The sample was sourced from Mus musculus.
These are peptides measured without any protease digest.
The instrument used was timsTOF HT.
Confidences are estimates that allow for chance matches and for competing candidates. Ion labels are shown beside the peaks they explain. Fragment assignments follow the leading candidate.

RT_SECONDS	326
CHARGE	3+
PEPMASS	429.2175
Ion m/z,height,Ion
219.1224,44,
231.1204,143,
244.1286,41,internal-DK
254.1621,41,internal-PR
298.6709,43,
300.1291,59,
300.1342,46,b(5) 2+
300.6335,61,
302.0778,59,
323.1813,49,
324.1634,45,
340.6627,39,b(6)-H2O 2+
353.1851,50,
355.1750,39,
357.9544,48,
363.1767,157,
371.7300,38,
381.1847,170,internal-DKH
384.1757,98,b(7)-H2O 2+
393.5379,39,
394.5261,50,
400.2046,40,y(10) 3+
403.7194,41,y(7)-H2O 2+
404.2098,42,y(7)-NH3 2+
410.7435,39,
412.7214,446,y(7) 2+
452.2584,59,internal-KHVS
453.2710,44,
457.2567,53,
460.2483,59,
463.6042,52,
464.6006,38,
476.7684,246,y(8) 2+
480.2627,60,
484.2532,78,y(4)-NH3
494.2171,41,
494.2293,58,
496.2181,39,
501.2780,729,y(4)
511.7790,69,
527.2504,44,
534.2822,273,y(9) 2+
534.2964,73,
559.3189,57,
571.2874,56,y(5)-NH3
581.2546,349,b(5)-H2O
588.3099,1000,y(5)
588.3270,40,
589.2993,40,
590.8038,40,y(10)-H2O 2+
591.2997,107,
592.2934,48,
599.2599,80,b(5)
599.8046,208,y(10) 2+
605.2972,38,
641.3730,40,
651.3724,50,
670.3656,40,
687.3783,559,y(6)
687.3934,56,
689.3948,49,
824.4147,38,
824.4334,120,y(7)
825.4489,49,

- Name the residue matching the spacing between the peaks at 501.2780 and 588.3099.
  The match is serine (S): gap 87.0319, residue mass 87.0320.

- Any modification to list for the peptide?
  No, none to report.

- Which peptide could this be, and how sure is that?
  1. SMDKHVSPRTQ (prob. 99%)